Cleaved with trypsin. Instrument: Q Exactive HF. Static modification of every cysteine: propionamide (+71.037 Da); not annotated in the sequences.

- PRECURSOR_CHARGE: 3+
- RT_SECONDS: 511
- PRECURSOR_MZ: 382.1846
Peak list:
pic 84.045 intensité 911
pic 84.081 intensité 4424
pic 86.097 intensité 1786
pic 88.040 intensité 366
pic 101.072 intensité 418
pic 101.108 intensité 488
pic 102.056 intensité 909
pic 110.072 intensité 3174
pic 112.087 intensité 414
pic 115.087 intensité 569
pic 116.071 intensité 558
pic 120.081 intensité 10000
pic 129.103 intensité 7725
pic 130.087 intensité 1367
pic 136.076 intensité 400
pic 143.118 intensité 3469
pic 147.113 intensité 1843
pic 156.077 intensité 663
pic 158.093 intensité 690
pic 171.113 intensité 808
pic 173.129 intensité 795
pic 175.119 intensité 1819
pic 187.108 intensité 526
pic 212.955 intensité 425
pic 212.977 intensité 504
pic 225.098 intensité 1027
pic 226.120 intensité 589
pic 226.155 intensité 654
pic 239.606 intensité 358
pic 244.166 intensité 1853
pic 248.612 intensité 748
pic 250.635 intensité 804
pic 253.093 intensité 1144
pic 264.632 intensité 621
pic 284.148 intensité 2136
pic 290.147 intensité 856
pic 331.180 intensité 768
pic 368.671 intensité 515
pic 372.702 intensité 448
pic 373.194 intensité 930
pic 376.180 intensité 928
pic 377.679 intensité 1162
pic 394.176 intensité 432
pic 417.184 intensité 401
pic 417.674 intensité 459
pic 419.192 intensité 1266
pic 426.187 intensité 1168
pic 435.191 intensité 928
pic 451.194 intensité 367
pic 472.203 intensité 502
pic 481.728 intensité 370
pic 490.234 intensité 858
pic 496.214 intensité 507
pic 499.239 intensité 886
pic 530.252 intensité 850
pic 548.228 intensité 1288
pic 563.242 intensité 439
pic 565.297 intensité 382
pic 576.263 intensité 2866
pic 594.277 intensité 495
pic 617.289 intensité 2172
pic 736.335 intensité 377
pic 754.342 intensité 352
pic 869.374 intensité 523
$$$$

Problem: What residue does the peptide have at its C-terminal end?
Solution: That is lysine (K).

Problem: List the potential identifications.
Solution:
#1 FKN[+0.9840]HSGDNPK 99%

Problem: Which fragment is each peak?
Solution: 147.113: y1+ | 244.166: y2+ | 530.252: y5+ | 617.289: y6+ | 754.342: y7+ | 377.679: y7++ | 869.374: y8+ | 435.191: y8++ | 499.239: y9++ | 264.632: b4++ | 394.176: b7++ | 451.194: b8++ | 129.103: y1-H2O+ | 130.087: y1-NH3+ | 226.155: y2-H2O+ | 736.335: y7-H2O+ | 368.671: y7-H2O++ | 426.187: y8-H2O++ | 490.234: y9-H2O++ | 376.180: precursor-H2O+++ | 84.081: immonium K-NH3 | 88.040: immonium D | 101.108: immonium K | 110.072: immonium H | 120.081: immonium F

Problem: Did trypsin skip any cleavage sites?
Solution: The peptide has 1, after K2.

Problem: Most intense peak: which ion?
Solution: Identity of m/z 120.081: immonium F - the immonium ion of phenylalanine.

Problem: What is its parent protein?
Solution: Solute carrier family 15 member 2 (SLC15A2, A0ABI0NZN6), residues 267 to 276.

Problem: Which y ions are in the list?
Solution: y1, y2, y5, y6, y7, y8 and y9.